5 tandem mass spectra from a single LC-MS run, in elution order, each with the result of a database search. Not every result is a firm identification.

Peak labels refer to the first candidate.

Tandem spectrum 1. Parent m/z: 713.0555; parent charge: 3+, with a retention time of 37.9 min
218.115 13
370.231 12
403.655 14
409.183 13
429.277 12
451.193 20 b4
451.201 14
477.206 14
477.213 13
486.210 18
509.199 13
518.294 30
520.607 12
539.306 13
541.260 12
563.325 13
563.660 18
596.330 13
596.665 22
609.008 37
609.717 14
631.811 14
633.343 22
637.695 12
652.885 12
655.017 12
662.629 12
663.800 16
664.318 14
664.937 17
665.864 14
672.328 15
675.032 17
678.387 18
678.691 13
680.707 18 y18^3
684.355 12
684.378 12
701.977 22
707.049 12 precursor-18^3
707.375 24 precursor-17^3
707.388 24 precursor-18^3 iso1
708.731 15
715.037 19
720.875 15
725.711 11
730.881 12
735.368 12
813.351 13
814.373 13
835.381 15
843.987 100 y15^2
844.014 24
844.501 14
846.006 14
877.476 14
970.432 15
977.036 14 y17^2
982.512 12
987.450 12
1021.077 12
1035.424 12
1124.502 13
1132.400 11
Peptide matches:
  PSEHPVLLTEAPLNPRPNR (toss-up, 60%)
  other (toss-up, 40%)
Neutral mass: 2136.145 Da

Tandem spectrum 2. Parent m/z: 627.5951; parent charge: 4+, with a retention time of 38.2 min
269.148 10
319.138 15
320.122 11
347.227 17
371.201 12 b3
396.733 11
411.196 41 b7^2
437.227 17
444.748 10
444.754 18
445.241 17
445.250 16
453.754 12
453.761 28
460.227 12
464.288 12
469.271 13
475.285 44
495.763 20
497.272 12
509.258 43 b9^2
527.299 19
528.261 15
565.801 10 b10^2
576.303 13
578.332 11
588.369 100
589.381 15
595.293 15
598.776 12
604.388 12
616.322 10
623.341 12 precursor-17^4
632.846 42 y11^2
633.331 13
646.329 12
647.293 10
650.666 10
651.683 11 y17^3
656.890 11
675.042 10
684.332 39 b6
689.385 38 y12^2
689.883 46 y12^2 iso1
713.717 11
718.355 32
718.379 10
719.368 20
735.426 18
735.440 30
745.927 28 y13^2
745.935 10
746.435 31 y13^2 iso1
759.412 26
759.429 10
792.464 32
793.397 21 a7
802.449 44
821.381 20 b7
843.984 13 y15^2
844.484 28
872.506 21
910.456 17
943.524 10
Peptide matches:
  RVDPSEHPVLLTEAPLNPRPNR (very likely, 90%)
Bonds covered: 7 of 21
Neutral mass: 2506.351 Da
Termini: one end was not made by the enzyme

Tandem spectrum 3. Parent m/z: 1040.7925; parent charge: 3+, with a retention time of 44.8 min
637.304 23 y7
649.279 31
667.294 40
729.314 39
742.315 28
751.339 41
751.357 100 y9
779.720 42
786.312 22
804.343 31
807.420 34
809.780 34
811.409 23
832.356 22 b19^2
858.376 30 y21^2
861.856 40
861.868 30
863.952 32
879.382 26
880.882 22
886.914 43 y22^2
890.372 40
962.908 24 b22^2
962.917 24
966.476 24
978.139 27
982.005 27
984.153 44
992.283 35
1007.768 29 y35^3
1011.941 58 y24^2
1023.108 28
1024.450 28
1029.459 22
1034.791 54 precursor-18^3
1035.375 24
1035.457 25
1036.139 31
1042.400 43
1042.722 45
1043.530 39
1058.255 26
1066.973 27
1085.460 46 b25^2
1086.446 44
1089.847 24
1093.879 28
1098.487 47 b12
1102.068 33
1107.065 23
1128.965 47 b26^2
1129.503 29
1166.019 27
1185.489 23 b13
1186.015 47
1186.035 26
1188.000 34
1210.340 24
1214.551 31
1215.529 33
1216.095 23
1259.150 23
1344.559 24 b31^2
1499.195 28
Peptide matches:
  VCGRGGGGSFGYSYGGGSGGGFSASSLGGGFGGGSR (very likely, 90%)
Bonds covered: 12 of 35
Neutral mass: 3119.356 Da

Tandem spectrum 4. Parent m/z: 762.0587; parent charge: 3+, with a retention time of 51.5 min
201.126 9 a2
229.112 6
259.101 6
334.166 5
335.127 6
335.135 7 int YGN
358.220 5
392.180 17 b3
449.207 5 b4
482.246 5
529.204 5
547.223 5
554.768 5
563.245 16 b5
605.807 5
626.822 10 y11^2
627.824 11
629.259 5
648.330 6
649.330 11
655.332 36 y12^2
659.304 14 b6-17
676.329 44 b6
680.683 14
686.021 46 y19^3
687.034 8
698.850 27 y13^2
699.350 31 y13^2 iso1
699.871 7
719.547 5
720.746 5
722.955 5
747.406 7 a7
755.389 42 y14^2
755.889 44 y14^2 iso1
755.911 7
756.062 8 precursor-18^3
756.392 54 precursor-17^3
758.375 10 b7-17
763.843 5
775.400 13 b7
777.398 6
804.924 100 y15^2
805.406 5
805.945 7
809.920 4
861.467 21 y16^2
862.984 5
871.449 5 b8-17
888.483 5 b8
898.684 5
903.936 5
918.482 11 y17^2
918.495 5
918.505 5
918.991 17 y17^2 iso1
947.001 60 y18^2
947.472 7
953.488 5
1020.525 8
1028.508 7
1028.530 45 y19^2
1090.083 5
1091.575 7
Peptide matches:
  DLYGNIVLSGGSTMYPGLK[Methyl]ER (long shot, 15%)
  DLYGNIVLSGGSTMYPGLKE[Methyl]R (long shot, 15%)
  other (likely, 70%)
Neutral mass: 2283.154 Da

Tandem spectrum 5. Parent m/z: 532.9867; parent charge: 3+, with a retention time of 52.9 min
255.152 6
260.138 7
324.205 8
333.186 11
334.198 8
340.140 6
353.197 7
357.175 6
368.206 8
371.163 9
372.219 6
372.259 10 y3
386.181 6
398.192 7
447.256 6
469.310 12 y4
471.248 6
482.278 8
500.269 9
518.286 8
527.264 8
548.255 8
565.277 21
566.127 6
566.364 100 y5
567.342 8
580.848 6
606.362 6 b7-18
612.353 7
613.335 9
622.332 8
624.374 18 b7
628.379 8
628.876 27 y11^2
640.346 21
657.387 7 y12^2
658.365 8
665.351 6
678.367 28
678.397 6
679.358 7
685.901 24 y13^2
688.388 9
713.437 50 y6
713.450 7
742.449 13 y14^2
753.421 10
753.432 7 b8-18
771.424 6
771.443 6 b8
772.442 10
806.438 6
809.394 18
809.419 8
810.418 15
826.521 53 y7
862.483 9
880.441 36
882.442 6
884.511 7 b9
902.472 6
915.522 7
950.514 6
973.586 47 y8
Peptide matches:
  LLGGPSVFIFPPKPK (very likely, 95%)
Bonds covered: 10 of 14
Neutral mass: 1595.938 Da
Termini: one end was not made by the enzyme

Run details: Source organism: Candidatus Lokiarchaeum ossiferum. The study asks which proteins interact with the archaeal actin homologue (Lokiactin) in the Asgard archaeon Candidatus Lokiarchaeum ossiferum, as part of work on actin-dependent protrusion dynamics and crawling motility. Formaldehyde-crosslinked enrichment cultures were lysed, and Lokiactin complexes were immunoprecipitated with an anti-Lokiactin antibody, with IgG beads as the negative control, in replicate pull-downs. Experimental condition: material: formaldehyde-crosslinked cell lysate; treatment: anti-Lokiactin antibody pull-down; extract: immunoprecipitation, on-bead digest. The sample was digested using trypsin. The peptides were measured on timsTOF HT.